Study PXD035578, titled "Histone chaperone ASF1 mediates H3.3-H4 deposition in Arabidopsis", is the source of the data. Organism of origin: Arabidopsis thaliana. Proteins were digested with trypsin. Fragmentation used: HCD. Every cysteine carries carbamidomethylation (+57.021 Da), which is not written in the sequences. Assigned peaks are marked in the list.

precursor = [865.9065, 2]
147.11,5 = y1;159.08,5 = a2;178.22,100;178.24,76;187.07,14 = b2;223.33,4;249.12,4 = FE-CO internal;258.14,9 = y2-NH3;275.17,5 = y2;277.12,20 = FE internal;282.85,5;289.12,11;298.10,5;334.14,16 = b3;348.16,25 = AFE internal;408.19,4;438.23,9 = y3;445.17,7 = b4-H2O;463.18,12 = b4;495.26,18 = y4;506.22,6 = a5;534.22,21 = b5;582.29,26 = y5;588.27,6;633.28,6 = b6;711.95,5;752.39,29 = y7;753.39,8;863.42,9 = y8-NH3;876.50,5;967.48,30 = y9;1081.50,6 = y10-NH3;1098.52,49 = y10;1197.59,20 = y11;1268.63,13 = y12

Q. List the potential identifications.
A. DAFEAVMSQGLSGYQK
Est. probability: 99%
Other possibilities: none close

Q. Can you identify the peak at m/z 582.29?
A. At m/z 582.29: y5, corresponding to the last 5 residues (SGYQK), charge 1+.